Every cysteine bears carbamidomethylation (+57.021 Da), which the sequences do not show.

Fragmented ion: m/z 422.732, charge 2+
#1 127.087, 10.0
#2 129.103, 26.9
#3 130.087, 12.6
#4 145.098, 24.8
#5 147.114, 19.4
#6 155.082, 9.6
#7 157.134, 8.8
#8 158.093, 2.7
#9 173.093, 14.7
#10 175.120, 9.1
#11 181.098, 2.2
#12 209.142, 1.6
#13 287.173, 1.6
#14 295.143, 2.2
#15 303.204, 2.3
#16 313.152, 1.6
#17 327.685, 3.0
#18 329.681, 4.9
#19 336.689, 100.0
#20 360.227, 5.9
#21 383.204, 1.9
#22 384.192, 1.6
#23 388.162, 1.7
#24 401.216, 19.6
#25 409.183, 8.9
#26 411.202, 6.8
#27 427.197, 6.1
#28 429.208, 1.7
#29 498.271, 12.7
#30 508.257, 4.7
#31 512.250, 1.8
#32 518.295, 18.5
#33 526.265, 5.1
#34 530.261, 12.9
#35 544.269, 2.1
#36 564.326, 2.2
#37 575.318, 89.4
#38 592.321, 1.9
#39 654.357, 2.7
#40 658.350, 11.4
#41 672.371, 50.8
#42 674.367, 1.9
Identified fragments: 129.103 [y1-H2O] | 130.087 [y1-NH3] | 145.098 [a2] | 147.114 [y1] | 155.082 [b2-H2O] | 173.093 [b2] | 303.204 [y3] | 313.152 [internal-TPGG] | 327.685 [y8-H2O²⁺] | 336.689 [y8²⁺] | 360.227 [y4] | 384.192 [b5] | 427.197 [internal-PGGTGG] | 518.295 [y6] | 575.318 [y7] | 654.357 [y8-H2O] | 672.371 [y8]
Suggested sequence: ATPGGTGGVK 99%
Formula: C35H61N11O13; Calculated mass: 843.4450 Da; Explained intensity: 74%; Backbone bonds with an ion: 7 of 9; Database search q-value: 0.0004; Measured neutral mass: 843.449 Da; Residues whose order the peaks leave open: A1-T2, G8-V9

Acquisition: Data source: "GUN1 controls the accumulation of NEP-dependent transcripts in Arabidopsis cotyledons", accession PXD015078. The sample under study is from Arabidopsis thaliana. Sample conditions: strain: Col-0; genotype: wild type; material: seedlings (cotyledons); treatment: none (no lincomycin); time: 6 days after sowing; extract: soluble protein fraction. The peptides come from proteins digested with trypsin. The instrument used was Q Exactive.